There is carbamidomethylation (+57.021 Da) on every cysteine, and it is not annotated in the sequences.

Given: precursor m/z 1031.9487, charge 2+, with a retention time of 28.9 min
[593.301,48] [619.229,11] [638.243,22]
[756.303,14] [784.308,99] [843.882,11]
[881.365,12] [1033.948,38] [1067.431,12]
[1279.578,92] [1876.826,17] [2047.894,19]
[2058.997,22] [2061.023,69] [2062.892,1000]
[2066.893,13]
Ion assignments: [(2062.89, "prec"), (784.31, "b7"), (1279.58, "y13"), (593.30, "y5"), (1876.83, "y18"), (881.37, "b8"), (1067.43, "b10"), (843.88, "y16-H2O++"), (619.23, "b6-H2O")]
Putative IDs:
1) GETADYFPADGSSATPSFSR | 0.90
Monoisotopic mass: 2061.8916 Da
Bonds covered: 5 of 19
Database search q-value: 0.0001
Organism: Periconia digitata
Observed mass: 2061.883 Da

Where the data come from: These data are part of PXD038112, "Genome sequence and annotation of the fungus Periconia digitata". The sample comes from Periconia digitata. The protease used was trypsin. MS used: timsTOF Pro.